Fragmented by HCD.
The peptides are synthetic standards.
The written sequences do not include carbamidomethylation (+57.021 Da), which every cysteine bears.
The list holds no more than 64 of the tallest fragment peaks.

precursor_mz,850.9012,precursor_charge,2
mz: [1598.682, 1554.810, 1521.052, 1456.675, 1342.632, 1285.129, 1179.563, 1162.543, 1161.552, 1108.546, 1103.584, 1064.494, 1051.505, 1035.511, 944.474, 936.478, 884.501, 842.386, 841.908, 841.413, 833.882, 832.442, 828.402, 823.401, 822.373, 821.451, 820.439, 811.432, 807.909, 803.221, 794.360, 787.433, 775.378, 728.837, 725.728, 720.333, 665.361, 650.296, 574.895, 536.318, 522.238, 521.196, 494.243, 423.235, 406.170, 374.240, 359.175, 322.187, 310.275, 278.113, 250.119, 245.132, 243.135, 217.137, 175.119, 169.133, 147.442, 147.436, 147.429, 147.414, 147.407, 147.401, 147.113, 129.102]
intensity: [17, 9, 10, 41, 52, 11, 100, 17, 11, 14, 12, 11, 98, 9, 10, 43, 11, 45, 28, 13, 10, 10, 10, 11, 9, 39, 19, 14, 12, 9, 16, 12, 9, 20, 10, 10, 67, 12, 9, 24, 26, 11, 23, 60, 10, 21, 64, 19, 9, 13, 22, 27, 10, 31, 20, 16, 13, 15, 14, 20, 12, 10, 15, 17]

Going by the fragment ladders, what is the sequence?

The precursor sits at m/z 850.9012 with charge 2+, so the neutral mass is 1699.788 Da.

y ladder, starting at 19.018 for water plus a proton, read from the C-terminus:
y1 175.119: +156.101 = R
y2 322.187: +147.068 = F
y3 423.235: +101.048 = T
y4 536.318: +113.083 = L/I
y5 665.361: +129.043 = E
y 821.451: +156.090 = a gap consistent with R, or G + V
y 936.478: +115.027 = D
y 1051.505: +115.027 = D
y 1179.563: +128.058 = Q
y 1342.632: +163.069 = Y
y 1456.675: +114.043 = N
Intact peptide (MH+) less the final y ion: 244.12 = a gap consistent with F + P, or L/I + M

b ladder from the N-terminus, baseline proton = 1.007:
b2 245.132: +244.125 = a gap consistent with F + P, or L/I + M
b3 359.175: +114.043 = N
b4 522.238: +163.063 = Y
b5 650.296: +128.058 = Q

What the steps support is <gap 244.125>NYQDD<gap 156.090>ELTFR; they leave the rest open. L is written for L/I.

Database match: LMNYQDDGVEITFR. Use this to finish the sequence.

The gap of 244.125 is LM, calculated 244.125.
The gap of 156.090 is GV, calculated 156.090.
The peptide's calculated mass is 1699.788 Da.

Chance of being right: 99%
Ion assignments: 175.119 (y1 +R), 322.187 (y2 +F), 423.235 (y3 +T), 536.318 (y4 +I), 665.361 (y5 +E), 821.451 (y7 +GV), 936.478 (y8 +D), 1051.505 (y9 +D), 1179.563 (y10 +Q), 1342.632 (y11 +Y), 1456.675 (y12 +N), 728.837 (y12++), 794.360 (y13++ +M), 245.132 (b2 +LM), 359.175 (b3 +N), 522.238 (b4 +Y), 650.296 (b5 +Q), 1161.552 (y10-H2O), 1162.543 (y10-NH3), 217.137 (a2), 494.243 (a4), 842.386 (parent-NH3++), 243.135 (internal EI), 250.119 (internal NY-CO), 278.113 (internal NY), 406.170 (internal NYQ), 521.196 (internal NYQD)